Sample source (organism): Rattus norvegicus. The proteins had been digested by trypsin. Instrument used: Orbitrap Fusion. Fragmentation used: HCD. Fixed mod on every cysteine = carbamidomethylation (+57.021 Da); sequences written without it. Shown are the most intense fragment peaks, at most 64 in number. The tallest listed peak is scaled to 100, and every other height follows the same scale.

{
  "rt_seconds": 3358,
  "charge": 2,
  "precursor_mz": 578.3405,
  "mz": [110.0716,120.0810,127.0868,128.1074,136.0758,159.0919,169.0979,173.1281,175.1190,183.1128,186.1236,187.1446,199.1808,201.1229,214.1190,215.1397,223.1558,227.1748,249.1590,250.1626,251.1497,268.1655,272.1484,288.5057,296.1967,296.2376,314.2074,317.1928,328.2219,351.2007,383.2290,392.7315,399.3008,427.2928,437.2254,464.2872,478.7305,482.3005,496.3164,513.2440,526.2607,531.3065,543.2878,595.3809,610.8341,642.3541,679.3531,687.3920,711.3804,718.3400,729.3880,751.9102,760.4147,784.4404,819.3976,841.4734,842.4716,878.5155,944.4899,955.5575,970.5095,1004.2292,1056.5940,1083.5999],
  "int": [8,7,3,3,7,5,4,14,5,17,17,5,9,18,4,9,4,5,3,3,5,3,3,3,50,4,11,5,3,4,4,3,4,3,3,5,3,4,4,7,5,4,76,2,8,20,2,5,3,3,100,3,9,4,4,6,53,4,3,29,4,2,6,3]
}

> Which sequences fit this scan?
{"VTLLSVPEAAR": "very high"}

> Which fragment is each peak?
175.1190 → y1
317.1928 → y3
543.2878 → y5
272.1484 → y5^2+
642.3541 → y6
729.3880 → y7
842.4716 → y8
955.5575 → y9
1056.5940 → y10
201.1229 → b2
314.2074 → b3
427.2928 → b4
526.2607 → y5-NH3
711.3804 → y7-H2O
183.1128 → b2-H2O
296.1967 → b3-H2O
496.3164 → b5-H2O
595.3809 → b6-H2O
173.1281 → a2
187.1446 → TL-CO internal
199.1808 → LL-CO internal
215.1397 → TL internal
227.1748 → LL internal
328.2219 → TLL internal

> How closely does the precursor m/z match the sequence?
Against the calculated m/z of 578.3402, the error is +0.5 ppm.